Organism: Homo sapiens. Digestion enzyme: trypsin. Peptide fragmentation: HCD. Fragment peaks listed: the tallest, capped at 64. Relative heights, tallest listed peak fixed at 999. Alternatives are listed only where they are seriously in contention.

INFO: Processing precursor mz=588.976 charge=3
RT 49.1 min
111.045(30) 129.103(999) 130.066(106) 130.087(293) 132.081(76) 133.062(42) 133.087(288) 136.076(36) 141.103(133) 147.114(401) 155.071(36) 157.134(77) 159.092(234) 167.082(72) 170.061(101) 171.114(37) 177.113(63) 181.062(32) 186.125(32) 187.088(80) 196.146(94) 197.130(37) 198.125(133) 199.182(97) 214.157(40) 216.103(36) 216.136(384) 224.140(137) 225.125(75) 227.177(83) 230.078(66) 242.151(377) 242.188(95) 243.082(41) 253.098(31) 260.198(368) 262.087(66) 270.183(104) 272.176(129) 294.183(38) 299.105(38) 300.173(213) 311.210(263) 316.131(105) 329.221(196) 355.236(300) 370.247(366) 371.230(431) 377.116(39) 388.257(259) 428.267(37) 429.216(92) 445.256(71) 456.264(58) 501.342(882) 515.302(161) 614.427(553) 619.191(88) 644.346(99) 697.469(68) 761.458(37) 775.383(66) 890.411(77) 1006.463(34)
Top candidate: SKLWEMDNM(ox)LIQIK [99%]
PTMs: oxidation on M9
Formula: C78H129N19O23S2
Theoretical neutral mass: 1763.8950 Da
Share of listed intensity explained: 79%
Bonds covered: 12 of 13
Marked peaks: y(1) 147.114, y(2) 260.198, y(3) 388.257, y(4) 501.342, y(5) 614.427, y(6) 761.458, b(2) 216.136, b(3) 329.221, b(4) 515.302, b(5) 644.346, b(6) 775.383, b(7) 890.411, y(1)-H2O 129.103, y(1)-NH3 130.087, y(2)-H2O 242.188, y(3)-H2O 370.247, y(3)-NH3 371.230, y(6)-CH4SO 697.469, b(2)-H2O 198.125, b(3)-H2O 311.210, internal LI-CO 199.182, internal IQ-CO 214.157, internal LI 227.177, internal DN 230.078, internal IQ 242.151, internal NM(ox) 262.087, internal LW-CO 272.176, internal LW 300.173, internal WE 316.131, internal LIQ 355.236, internal DNM(ox) 377.116, internal KLW 428.267, internal LWE 429.216, imm(W) 159.092